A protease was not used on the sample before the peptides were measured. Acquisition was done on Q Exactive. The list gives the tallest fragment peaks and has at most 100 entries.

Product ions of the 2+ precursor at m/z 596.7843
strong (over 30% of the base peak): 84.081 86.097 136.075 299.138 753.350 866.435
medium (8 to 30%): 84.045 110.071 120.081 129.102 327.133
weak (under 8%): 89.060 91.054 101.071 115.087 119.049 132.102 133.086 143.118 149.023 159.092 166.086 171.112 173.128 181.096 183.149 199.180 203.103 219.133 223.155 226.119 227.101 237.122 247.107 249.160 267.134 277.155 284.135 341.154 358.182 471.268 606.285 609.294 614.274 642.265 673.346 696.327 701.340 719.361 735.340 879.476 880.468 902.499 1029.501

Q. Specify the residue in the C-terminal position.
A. F = phenylalanine.

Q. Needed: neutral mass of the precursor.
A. 1191.554 Da; that is (m/z − 1.00728) times 2.

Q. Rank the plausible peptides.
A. YYLGSGRETF
Assignment confidence: 99%

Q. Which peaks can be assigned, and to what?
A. 166.086: y1 | 267.134: y2 | 609.294: y5 | 696.327: y6 | 753.350: y7 | 866.435: y8 | 1029.501: y9 | 327.133: b2 | 735.340: y7-H2O | 299.138: a2 | 143.118: int. LG-CO | 171.112: int. LG | 249.160: int. YL-CO | 277.155: int. YL | 358.182: int. GSGR | 84.045: imm. E-H2O | 86.097: imm. L/I | 120.081: imm. F | 136.075: imm. Y

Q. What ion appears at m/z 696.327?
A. m/z 696.327, ion y6, the last 6 residues (SGRETF), charge 1+.

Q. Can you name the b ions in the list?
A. b2.